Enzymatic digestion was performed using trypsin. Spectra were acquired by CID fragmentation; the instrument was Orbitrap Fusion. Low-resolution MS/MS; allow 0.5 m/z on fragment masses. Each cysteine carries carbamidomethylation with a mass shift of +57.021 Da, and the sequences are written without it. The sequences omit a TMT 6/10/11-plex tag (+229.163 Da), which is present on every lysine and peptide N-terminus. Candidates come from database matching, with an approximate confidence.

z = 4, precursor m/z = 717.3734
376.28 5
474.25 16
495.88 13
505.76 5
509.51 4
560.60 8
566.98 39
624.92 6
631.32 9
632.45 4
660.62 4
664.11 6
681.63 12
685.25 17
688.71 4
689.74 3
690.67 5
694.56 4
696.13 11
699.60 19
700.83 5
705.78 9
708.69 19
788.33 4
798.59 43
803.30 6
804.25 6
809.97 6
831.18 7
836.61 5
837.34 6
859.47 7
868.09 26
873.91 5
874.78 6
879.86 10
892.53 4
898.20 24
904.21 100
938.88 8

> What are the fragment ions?
y1+ +K at 376.28, y5++ at 495.88, y6++ +E at 560.60, y7++ +E at 624.92, y12++ at 868.09, y16+++ at 798.59, b2+ +ED at 474.25, b6++ at 566.98, b7++ +E at 631.32, b11++ at 809.97, b13++ +EE at 938.88

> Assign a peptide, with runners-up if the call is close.
EDGKEDEGGNEEEAGKEK [0.99]

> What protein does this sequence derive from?
High mobility group nucleosome-binding domain-containing protein 5 (HMGN5, P82970), residues 236 to 253.

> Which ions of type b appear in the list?
b2, b6, b7, b11 and b13.

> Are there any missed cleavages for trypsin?
It contains 2, located after K4 and K16.

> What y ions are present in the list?
y1, y5, y6, y7, y12 and y16.